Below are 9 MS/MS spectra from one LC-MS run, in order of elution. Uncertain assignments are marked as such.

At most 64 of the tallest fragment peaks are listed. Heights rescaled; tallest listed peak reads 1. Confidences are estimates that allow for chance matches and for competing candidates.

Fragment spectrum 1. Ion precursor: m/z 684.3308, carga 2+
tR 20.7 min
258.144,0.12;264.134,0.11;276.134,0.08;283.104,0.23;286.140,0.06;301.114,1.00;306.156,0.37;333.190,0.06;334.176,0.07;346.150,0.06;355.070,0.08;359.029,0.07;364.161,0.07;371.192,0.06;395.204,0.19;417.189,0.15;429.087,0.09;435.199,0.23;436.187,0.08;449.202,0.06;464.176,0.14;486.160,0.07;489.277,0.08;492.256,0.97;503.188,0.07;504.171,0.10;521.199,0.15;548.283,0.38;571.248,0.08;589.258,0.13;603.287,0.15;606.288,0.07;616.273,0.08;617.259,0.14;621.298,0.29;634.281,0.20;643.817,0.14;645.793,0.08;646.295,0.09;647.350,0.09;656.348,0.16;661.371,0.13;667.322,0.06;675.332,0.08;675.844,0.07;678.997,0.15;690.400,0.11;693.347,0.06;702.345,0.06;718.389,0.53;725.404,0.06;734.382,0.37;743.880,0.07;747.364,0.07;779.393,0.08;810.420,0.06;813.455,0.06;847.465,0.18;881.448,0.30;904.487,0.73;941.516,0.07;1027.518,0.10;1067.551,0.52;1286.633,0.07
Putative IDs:
  DGQYGLIEPHAPA | very strong, 99%
Elemental formula: C61H90N16O20
Error: -3.4 ppm
Precursor neutral mass: 1366.647 Da
Cleavage: one end was not made by the enzyme
Order not fixed by the main ion series: D1-Q3, A11-A13
Identified fragments:
258.144 → y3
395.204 → y4
492.256 → y5
621.298 → y6
734.382 → y7
847.465 → y8
904.487 → y9
1067.551 → y10
301.114 → b3
464.176 → b4
521.199 → b5
634.281 → b6
747.364 → b7
603.287 → y6-H2O
283.104 → b3-H2O
503.188 → b5-H2O
504.171 → b5-NH3
616.273 → b6-H2O
617.259 → b6-NH3
606.288 → a6
675.332 → prec-H2O 2+
306.156 → int PHA
334.176 → int YGL
346.150 → int EPH-H2O
364.161 → int EPH
435.199 → int EPHA

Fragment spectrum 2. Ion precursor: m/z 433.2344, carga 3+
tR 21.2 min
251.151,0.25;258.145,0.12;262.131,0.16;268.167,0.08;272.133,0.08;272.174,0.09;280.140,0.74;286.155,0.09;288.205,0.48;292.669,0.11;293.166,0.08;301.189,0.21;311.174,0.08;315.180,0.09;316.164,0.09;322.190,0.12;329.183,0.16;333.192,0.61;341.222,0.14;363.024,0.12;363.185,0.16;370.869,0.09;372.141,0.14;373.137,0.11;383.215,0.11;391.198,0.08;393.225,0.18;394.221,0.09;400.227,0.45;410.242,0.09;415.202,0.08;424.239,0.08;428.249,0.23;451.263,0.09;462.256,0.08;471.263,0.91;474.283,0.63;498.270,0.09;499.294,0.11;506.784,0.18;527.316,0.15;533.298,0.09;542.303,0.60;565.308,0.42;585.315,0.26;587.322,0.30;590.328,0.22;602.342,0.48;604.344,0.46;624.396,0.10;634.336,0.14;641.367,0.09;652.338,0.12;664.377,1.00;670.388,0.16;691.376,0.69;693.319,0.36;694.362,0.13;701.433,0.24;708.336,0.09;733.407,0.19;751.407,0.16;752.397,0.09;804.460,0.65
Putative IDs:
  DVAAHITGTVWK | very strong, 99%
Elemental formula: C59H92N16O17
Error: -1.0 ppm
Precursor neutral mass: 1296.681 Da
Cleavage: one end was not made by the enzyme
Order not fixed by the main ion series: D1-V2, G8-V10, W11-K12
Identified fragments:
333.192 → y2
590.328 → y5
691.376 → y6
804.460 → y7
471.263 → y8 2+
506.784 → y9 2+
542.303 → y10 2+
315.180 → y2-H2O
316.164 → y2-NH3
394.221 → y7-NH3 2+
462.256 → y8-H2O 2+
498.270 → y9-NH3 2+
258.145 → a3
280.140 → int AAH
393.225 → int AAHI

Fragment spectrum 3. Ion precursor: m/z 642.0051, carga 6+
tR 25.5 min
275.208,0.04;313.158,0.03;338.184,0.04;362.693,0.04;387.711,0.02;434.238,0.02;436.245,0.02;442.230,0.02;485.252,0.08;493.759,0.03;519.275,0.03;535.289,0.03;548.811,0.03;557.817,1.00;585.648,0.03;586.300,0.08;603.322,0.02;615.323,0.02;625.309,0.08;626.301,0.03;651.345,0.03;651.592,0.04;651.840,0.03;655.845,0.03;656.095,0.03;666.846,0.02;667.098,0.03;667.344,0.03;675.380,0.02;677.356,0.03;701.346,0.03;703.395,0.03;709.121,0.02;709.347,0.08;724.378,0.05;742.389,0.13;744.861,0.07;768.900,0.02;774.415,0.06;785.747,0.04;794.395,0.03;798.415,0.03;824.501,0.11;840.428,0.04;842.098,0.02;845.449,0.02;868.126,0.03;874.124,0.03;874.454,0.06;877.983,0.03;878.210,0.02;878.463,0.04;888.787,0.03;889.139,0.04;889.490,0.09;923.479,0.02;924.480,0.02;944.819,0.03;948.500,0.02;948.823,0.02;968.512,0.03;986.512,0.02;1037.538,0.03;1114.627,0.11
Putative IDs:
  VAAPPPAATPAAPAPAAEKPVEKPGHQVTSPFVGTFYR, carrying a sodium ion in place of a proton (+21.982 Da) at an undetermined site | weak, 40%
Precursor neutral mass: 3845.987 Da
Identified fragments:
338.184 → y2
485.252 → y3
586.300 → y4
742.389 → y6
986.512 → y8
493.759 → y8 2+
798.415 → y14 2+
888.787 → y24 3+
944.819 → y26 3+
968.512 → y27 3+
675.380 → b8
625.309 → y5-H2O
626.301 → y5-NH3
313.158 → y5-H2O 2+
724.378 → y6-H2O
362.693 → y6-H2O 2+
434.238 → int PPPAA
535.289 → int PPPAAT

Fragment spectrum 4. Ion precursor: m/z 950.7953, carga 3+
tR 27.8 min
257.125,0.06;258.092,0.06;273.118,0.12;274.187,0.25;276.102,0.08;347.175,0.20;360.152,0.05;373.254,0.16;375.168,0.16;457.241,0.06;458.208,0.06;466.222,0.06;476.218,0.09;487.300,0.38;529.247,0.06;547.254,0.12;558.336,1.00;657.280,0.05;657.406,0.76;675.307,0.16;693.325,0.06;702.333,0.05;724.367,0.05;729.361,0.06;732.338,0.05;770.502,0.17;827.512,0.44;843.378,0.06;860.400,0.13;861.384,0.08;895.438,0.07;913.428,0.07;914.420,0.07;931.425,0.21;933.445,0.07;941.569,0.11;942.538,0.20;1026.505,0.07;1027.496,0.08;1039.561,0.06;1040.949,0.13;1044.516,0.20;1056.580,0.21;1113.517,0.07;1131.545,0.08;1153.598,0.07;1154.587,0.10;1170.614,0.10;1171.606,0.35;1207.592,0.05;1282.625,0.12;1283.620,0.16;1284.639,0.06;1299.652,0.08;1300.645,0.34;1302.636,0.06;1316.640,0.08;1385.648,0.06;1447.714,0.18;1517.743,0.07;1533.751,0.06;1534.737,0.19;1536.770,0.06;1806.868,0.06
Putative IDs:
  MSGVTAQGQALSGQSFEDNN[Deamidated]GLVANVVR | very strong, 98%
Elemental formula: C118H192N36O44S
Error: +0.9 ppm
Precursor neutral mass: 2849.364 Da
Order not fixed by the main ion series: M1-G3, G13-Q14, G21-L22, V27-R28
Identified fragments:
274.187 → y2
373.254 → y3
487.300 → y4
558.336 → y5
657.406 → y6
827.512 → y8
942.538 → y9
1056.580 → y10
1171.606 → y11
1300.645 → y12
1447.714 → y13
724.367 → y13 2+
1534.737 → y14
1806.868 → y17
276.102 → b3
375.168 → b4
476.218 → b5
547.254 → b6
675.307 → b7
732.338 → b8
860.400 → b9
931.425 → b10
1044.516 → b11
1131.545 → b12
1316.640 → b14
1039.561 → y10-NH3
1153.598 → y11-H2O
1154.587 → y11-NH3
1282.625 → y12-H2O
1283.620 → y12-NH3
1517.743 → y14-NH3
258.092 → b3-H2O
458.208 → b5-H2O
529.247 → b6-H2O
843.378 → b9-NH3
913.428 → b10-H2O
1026.505 → b11-H2O
1027.496 → b11-NH3
1385.648 → b15-H2O
347.175 → a4
257.125 → int AQG
273.118 → int SGQ
360.152 → int SGQS

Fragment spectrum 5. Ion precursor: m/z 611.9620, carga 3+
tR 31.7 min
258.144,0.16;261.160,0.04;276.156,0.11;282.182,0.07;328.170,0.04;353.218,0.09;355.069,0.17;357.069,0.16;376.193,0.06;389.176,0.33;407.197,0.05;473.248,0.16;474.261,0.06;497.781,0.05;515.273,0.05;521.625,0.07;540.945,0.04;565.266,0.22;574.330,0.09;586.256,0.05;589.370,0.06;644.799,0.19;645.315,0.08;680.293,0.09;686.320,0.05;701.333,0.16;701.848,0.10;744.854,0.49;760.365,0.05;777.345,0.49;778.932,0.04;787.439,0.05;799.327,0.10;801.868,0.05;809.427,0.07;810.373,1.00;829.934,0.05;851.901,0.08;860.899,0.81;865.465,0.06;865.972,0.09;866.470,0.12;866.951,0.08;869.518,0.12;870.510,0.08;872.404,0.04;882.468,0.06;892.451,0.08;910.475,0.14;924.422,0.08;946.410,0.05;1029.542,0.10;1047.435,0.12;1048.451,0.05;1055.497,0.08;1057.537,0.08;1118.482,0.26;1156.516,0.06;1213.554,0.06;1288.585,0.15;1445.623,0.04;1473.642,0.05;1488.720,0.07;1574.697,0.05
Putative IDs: not identified
Precursor neutral mass: 1832.864 Da

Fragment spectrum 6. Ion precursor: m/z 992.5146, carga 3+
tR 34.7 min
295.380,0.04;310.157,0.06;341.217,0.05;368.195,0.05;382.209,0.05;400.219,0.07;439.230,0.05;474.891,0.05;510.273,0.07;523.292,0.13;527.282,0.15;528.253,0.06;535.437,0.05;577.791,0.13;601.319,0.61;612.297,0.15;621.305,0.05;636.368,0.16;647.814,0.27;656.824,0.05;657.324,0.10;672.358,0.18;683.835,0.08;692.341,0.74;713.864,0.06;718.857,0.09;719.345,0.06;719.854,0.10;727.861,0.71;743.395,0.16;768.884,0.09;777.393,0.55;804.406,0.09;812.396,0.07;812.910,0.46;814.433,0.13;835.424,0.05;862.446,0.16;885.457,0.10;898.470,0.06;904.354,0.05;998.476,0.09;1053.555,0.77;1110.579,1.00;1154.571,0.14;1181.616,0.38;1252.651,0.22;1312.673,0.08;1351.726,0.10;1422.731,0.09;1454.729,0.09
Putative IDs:
  QLESK[Biotin]WGVSAAAVAVAAGPAAAAAPVEEK | very weak, 35%
Precursor neutral mass: 2974.522 Da
Identified fragments:
601.319 → y5
672.358 → y6
743.395 → y7
814.433 → y8
885.457 → y9
1053.555 → y11
527.282 → y11 2+
1110.579 → y12
1181.616 → y13
1252.651 → y14
1351.726 → y15
812.396 → b5
998.476 → b6
528.253 → b7 2+
1154.571 → b8
577.791 → b8 2+
621.305 → b9 2+
656.824 → b10 2+
692.341 → b11 2+
1454.729 → b12
727.861 → b12 2+
777.393 → b13 2+
812.910 → b14 2+
862.446 → b15 2+
612.297 → b9-H2O 2+
647.814 → b10-H2O 2+
683.835 → b11-NH3 2+
718.857 → b12-H2O 2+
719.345 → b12-NH3 2+
768.884 → b13-NH3 2+
804.406 → b14-NH3 2+
341.217 → int AVAV
382.209 → int PAAAA

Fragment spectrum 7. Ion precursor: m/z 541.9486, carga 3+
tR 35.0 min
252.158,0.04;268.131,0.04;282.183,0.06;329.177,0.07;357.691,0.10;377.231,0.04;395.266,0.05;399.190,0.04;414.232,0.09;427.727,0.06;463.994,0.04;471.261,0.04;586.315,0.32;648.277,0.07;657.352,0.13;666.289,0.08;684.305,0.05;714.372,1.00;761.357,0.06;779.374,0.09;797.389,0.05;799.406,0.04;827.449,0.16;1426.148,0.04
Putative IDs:
  TSGFFGSLLGAGK[Biotin]R | weak, 40%
Precursor neutral mass: 1622.824 Da
Identified fragments:
586.315 → y3
657.352 → y4
329.177 → y4 2+
714.372 → y5
357.691 → y5 2+
414.232 → y6 2+
684.305 → b7
797.389 → b8
666.289 → b7-H2O
779.374 → b8-H2O

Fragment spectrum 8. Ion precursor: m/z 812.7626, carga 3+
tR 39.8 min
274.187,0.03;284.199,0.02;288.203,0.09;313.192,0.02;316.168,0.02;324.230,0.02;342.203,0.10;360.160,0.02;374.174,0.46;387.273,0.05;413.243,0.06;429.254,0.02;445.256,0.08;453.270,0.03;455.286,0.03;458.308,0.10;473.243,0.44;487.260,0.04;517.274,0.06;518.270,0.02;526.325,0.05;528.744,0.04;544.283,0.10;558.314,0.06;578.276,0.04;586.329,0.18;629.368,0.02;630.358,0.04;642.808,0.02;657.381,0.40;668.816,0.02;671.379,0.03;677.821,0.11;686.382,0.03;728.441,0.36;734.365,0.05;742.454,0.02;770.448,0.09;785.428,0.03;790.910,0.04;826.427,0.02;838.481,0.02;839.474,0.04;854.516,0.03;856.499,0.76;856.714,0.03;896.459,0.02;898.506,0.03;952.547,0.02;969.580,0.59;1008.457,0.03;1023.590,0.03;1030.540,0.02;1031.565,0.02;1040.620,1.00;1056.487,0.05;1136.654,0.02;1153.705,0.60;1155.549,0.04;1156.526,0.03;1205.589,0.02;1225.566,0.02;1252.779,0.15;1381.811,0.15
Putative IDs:
  GVTHYEGSGPAVQALLAVPILEASG | moderate, 80%
Precursor neutral mass: 2435.266 Da
Identified fragments:
686.382 → y7
785.428 → y8
969.580 → y10
1153.705 → y12
1056.487 → b11
528.744 → b11 2+
1155.549 → b12
578.276 → b12 2+
677.821 → b14 2+
734.365 → b15 2+
790.910 → b16 2+
826.427 → b17 2+
838.481 → y9-H2O
668.816 → b14-H2O 2+
284.199 → int LAV
324.230 → int PIL
453.270 → int PILE

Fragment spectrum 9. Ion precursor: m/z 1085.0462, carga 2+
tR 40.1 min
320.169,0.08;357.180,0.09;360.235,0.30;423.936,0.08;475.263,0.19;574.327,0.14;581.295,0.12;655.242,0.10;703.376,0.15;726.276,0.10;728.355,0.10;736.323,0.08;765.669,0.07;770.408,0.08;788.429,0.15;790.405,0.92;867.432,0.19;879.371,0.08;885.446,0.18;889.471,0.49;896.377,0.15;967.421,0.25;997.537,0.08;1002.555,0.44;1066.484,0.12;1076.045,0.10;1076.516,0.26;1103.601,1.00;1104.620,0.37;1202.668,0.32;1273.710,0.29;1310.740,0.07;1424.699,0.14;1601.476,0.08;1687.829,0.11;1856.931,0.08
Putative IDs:
  QLAGLDFC[Trioxidation]AVTLVSEVDGKR | strong, 90%
Elemental formula: C92H153N25O33S
Error: -0.2 ppm
Precursor neutral mass: 2168.078 Da
Order not fixed by the main ion series: Q1-F7, G18-R20
Identified fragments:
360.235 → y3
475.263 → y4
574.327 → y5
703.376 → y6
790.405 → y7
889.471 → y8
1002.555 → y9
1103.601 → y10
1202.668 → y11
1273.710 → y12
1424.699 → y13
896.377 → b8
967.421 → b9
1066.484 → b10
581.295 → b6-NH3
728.355 → b7-NH3
1076.045 → prec-H2O 2+
1076.516 → prec-NH3 2+

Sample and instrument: The analysed material came from Myxococcus xanthus. Cells with biotin 100 µM and cephalexin 35 µg/ml for 4 h; RIPA lysis, streptavidin bead enrichment, on-bead trypsin digest, C18 desalting; nanoLC C18 40 min gradient, Orbitrap Exploris 480, data-dependent acquisition. Protein digestion was performed with trypsin. Fragmentation: HCD; instrument: Orbitrap Exploris 480.